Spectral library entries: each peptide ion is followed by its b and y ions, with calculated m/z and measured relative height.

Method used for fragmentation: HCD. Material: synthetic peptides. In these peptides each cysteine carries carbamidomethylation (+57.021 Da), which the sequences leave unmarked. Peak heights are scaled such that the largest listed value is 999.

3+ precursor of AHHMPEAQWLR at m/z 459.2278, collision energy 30
175.119 <390> y1, 209.103 <200> b2, 239.105 <80> b4++,
287.631 <90> b5++, 288.203 <270> y2, 301.674 <20> y4++,
346.162 <879> b3, 352.153 <360> b6++, 387.671 <190> b7++,
450.240 <170> y7++, 451.701 <50> b8++, 474.282 <999> y3,
477.203 <769> b4, 602.341 <619> y4, 673.378 <719> y5,
703.298 <160> b6, 774.335 <110> b7, 802.421 <230> y6,
899.473 <160> y7, 902.394 <60> b8, 1030.514 <10> y8

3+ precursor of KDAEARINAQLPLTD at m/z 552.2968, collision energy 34
134.045 <280> y1, 235.092 <889> y2, 244.129 <50> b2,
315.166 <10> b3, 348.177 <10> y3, 444.209 <20> b4,
445.229 <110> y4, 449.741 <30> b8++, 485.259 <110> b9++,
549.289 <879> b10++, 605.831 <999> b11++, 606.341 <589> y11++,
654.357 <360> b12++, 671.347 <10> b6, 710.899 <130> b13++,
784.431 <10> b7, 898.474 <10> b8, 1097.570 <70> b10,
1210.654 <80> b11, 1211.674 <50> y11

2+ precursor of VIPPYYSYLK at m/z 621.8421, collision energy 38
147.113 <929> y1, 213.160 <290> b2, 260.197 <370> y2,
423.260 <110> y3, 467.239 <509> y7++, 510.292 <250> y4,
515.766 <440> y8++, 673.356 <559> y5, 836.419 <460> y6,
933.472 <999> y7, 1030.524 <420> y8

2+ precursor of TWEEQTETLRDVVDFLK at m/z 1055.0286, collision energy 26
147.113 <260> y1, 260.197 <260> y2, 288.134 <320> b2,
407.265 <999> y3, 417.177 <150> b3, 522.292 <300> y4,
621.361 <120> y5, 720.429 <170> y6, 744.852 <210> b12++,
782.422 <190> y13++, 846.944 <260> y14++, 851.900 <470> b14++,
1205.689 <170> y10, 1389.628 <130> b11, 1435.779 <130> y12,
1587.765 <310> b13, 1702.792 <689> b14, 1849.860 <230> b15,
1962.944 <170> b16

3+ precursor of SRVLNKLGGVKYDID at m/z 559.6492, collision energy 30
134.045 <715> y1, 244.140 <68> b2, 247.129 <159> y2,
343.209 <102> b3, 349.719 <102> b6++, 406.261 <897> b7++,
434.772 <114> b8++, 456.293 <352> b4, 512.817 <57> b10++,
554.306 <307> y10++, 570.336 <420> b5, 576.864 <250> b11++,
653.314 <125> y5, 658.396 <170> b12++, 667.869 <34> y12++,
698.431 <659> b6, 715.909 <999> b13++, 772.451 <227> b14++,
809.404 <91> y7, 866.425 <636> y8, 979.509 <125> y9

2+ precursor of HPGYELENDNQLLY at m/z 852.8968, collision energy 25
182.081 <50> y1, 235.119 <50> b2, 295.165 <260> y2,
408.249 <30> y3, 528.225 <30> b9++, 584.246 <30> b5,
585.247 <130> b10++, 649.276 <999> b11++, 705.818 <599> b12++,
762.360 <190> b13++, 826.373 <90> b7, 940.416 <40> b8,
1055.443 <50> b9, 1169.486 <50> b10, 1297.544 <190> b11,
1410.628 <200> b12

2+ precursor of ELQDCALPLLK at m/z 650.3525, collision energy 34
147.113 <110> y1, 243.134 <40> b2, 260.197 <190> y2,
371.193 <20> b3, 373.281 <50> y3, 407.746 <20> y7++,
470.334 <999> y4, 583.418 <160> y5, 654.455 <160> y6,
717.287 <20> b6, 814.486 <160> y7, 929.512 <280> y8,
1057.571 <100> y9

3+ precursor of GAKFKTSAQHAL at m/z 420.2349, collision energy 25
129.066 <110> b2, 132.102 <210> y1, 203.139 <260> y2,
257.161 <60> b3, 266.666 <40> b5++, 313.666 <50> y6++,
317.190 <170> b6++, 340.198 <110> y3, 360.706 <40> b7++,
364.190 <70> y7++, 396.224 <20> b8++, 404.229 <140> b4,
428.238 <40> y8++, 460.253 <70> b9++, 468.257 <70> y4,
501.772 <360> y9++, 528.783 <999> b10++, 532.324 <170> b5,
539.294 <150> y5, 564.301 <420> b11++, 565.819 <509> y10++,
626.326 <320> y6, 727.373 <140> y7, 855.468 <30> y8,
919.500 <70> b9

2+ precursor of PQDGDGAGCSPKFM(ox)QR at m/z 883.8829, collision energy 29
175.119 <230> y1, 226.119 <759> b2, 341.146 <490> b3,
398.167 <160> b4, 450.213 <160> y3, 513.194 <999> b5,
597.281 <340> y4, 627.790 <230> y11++, 641.253 <150> b7,
713.814 <689> y13++, 771.327 <430> y14++, 822.429 <519> y6,
835.357 <400> y15++, 909.461 <280> y7, 1126.513 <470> y9,
1254.572 <689> y11, 1426.620 <170> y13, 1541.647 <360> y14

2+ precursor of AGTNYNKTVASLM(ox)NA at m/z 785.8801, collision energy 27
204.098 <390> y2, 344.156 <60> b4, 351.133 <999> y3,
464.217 <190> y4, 507.220 <200> b5, 551.249 <200> y5,
554.275 <150> b11++, 622.286 <230> y6, 684.335 <220> b13++,
741.356 <180> b14++, 749.358 <120> b7, 850.405 <210> b8,
949.474 <460> b9, 950.498 <280> y9, 1020.511 <609> b10,
1064.541 <220> y10, 1107.543 <260> b11, 1220.627 <380> b12

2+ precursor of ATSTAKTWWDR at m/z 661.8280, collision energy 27
173.092 <240> b2, 175.119 <450> y1, 290.146 <100> y2,
361.172 <70> b4, 432.209 <130> b5, 446.227 <120> y6++,
476.225 <180> y3, 481.746 <80> y7++, 532.270 <280> y8++,
560.304 <40> b6, 575.786 <899> y9++, 626.309 <509> y10++,
763.352 <999> y5, 847.431 <60> b8, 891.447 <679> y6,
962.484 <450> y7, 1033.510 <40> b9, 1063.532 <180> y8,
1148.537 <140> b10, 1150.564 <350> y9

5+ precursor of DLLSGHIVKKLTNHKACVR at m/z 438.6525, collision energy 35
175.119 <420> y1, 229.118 <589> b2, 274.187 <80> y2,
317.179 <210> y5++, 342.202 <30> b3, 366.866 <20> y9+++,
385.708 <380> y6++, 409.564 <70> y10+++, 418.237 <20> b8++,
434.218 <300> y3, 442.730 <150> y7++, 452.263 <80> y11+++,
485.286 <70> y12+++, 493.253 <270> y8++, 505.255 <999> y4,
522.980 <100> y13+++, 549.795 <400> y9++, 568.667 <280> y14+++,
587.674 <310> y15+++, 613.843 <340> y10++, 616.684 <989> y16+++,
633.350 <310> y5, 677.890 <250> y11++, 727.425 <310> y12++,
770.409 <90> y6, 783.967 <230> y13++, 884.452 <50> y7,
985.500 <60> y8, 1098.584 <30> y9

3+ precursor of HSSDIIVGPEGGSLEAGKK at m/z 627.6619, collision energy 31
147.113 <410> y1, 225.098 <150> b2, 275.208 <30> y2,
327.166 <170> b6++, 332.229 <60> y3, 376.701 <120> b7++,
395.227 <60> y8++, 403.266 <140> y4, 405.211 <70> b8++,
427.157 <180> b4, 488.259 <40> y10++, 532.309 <80> y5,
536.785 <849> y11++, 540.241 <779> b5, 565.296 <859> y12++,
614.830 <180> y13++, 645.393 <60> y6, 653.325 <999> b6,
732.425 <110> y7, 752.394 <460> b7, 789.446 <190> y8,
809.415 <480> b8, 846.468 <629> y9, 872.460 <120> y18++,
975.511 <260> y10, 1072.563 <330> y11, 1129.585 <420> y12,
1228.653 <140> y13

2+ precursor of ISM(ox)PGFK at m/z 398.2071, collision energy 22
147.113 <20> y1, 201.123 <110> b2, 294.181 <10> y2,
298.149 <20> y5++, 341.665 <40> y6++, 348.159 <10> b3,
351.203 <10> y3, 448.255 <290> y4, 595.291 <250> y5,
682.323 <999> y6